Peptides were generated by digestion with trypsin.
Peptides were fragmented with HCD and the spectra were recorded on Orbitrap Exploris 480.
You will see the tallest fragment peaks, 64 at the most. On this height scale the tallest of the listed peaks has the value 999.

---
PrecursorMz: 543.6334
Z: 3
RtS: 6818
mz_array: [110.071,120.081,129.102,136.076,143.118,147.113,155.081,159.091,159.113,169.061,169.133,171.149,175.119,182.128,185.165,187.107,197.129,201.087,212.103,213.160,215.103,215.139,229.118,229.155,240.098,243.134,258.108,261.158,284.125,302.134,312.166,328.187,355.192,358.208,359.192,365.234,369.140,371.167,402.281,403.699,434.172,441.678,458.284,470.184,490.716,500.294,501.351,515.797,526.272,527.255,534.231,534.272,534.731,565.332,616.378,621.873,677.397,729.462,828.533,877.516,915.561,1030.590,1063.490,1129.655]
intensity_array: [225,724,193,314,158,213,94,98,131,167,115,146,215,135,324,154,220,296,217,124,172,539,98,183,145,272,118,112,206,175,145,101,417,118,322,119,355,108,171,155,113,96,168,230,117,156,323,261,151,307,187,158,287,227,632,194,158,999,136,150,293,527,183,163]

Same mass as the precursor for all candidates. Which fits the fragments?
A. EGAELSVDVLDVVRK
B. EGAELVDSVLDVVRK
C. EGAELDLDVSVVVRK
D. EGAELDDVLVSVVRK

Choice B, EGAELVDSVLDVVRK. Tally of matched b and y ions: 11 for A, 15 for B, 7 for C and 7 for D.

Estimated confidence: near certain, 99%
Fragment annotation: y1 = 147.113, y3 = 402.281, y4 = 501.351, y5 = 616.378, y6 = 729.462, y6 2+ = 365.234, y7 = 828.533, y8 = 915.561, y8 2+ = 458.284, y9 = 1030.590, y9 2+ = 515.797, y10 = 1129.655, y10 2+ = 565.332, y11 2+ = 621.873, b3 = 258.108, y1-H2O = 129.102, b2-H2O = 169.061, b3-H2O = 240.098, b4-H2O = 369.140, VDS-H2O internal = 284.125, VDS internal = 302.134, LVD internal = 328.187